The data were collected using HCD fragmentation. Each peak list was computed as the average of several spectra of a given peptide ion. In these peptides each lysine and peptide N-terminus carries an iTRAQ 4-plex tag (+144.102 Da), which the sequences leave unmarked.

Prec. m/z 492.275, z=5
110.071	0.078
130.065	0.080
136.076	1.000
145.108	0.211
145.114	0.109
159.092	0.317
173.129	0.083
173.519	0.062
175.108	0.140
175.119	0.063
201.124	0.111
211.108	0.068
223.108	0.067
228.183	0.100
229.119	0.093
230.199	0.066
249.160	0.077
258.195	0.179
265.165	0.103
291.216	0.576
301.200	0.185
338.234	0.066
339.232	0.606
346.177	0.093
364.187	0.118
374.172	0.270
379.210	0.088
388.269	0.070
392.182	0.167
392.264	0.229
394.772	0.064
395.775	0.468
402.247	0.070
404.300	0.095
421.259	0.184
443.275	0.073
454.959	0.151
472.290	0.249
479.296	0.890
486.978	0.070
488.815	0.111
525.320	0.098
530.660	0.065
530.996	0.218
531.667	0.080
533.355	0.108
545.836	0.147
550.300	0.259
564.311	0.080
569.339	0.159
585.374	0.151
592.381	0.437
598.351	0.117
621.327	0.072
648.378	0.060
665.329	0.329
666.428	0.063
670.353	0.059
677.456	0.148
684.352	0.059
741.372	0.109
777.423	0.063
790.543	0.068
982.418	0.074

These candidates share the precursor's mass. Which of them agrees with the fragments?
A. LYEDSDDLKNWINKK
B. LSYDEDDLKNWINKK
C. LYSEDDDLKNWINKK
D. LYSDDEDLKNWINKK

Select A (LYEDSDDLKNWINKK). b and y ions matched to peaks: 18 for A, 14 for B, 15 for C and 14 for D.

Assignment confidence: confident
Ion assignments:
291.22,y1
677.46,y3
339.23,y3²⁺
790.54,y4
395.78,y4²⁺
488.82,y5²⁺
545.84,y6²⁺
454.96,y7³⁺
531.00,y9³⁺
569.34,y10³⁺
598.35,y11³⁺
258.20,b1
421.26,b2
550.30,b3
665.33,b4
982.42,b7
684.35,b9²⁺
741.37,b10²⁺
230.20,a1
201.12,int DL-CO
229.12,int DL
136.08,Y immonium
159.09,W immonium
145.11,tag ion